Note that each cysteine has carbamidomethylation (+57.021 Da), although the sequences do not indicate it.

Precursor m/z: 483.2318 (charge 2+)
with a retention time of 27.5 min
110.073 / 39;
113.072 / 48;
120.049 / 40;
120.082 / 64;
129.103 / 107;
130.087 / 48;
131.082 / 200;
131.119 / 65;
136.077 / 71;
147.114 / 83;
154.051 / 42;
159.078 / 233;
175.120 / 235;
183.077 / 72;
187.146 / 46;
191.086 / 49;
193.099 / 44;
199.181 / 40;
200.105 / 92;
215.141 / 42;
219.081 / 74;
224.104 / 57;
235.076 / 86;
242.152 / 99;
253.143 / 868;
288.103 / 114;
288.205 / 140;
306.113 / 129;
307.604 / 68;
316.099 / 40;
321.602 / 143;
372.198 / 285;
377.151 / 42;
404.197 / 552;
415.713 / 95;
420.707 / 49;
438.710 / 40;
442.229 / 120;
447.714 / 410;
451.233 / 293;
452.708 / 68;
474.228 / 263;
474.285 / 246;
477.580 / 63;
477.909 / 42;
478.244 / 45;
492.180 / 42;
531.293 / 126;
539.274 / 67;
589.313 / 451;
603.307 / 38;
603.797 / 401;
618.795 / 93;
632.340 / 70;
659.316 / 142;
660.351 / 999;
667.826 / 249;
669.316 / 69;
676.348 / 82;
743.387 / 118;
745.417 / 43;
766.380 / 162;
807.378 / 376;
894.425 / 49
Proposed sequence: ASM(ox)ADWLR, 0.99
Modifications: oxidation on M3; Molecular formula: C41H64N12O13S; Calculated monoisotopic mass: 964.4437 Da; Mass error: +5.6 ppm; Explained intensity: 53%; Backbone bonds with an ion: 7 of 7; Protein: NUAK family SNF1-like kinase 2 (NUAK2, Q9H093); Residues: 330-337; Organism: Homo sapiens; Precursor neutral mass: 964.449 Da; Order not shown by the fragments: none
Matched peaks: 175.120 (y1) | 288.205 (y2) | 474.285 (y3) | 589.313 (y4) | 660.351 (y5) | 404.197 (y6(2+)) | 894.425 (y7) | 447.714 (y7(2+)) | 159.078 (b2) | 306.113 (b3) | 377.151 (b4) | 492.180 (b5) | 743.387 (y6-64) | 372.198 (y6-64(2+)) | 415.713 (y7-64(2+)) | 438.710 (y7-18(2+)) | 288.103 (b3-18) | 131.082 (a2) | 451.233 (parent-64(2+)) | 474.228 (parent-18(2+)) | 191.086 (internal M(ox)A-28) | 219.081 (internal M(ox)A) | 235.076 (internal SM(ox))

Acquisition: Material from Homo sapiens was analysed. Proteolysis: trypsin. The fragments were produced by HCD.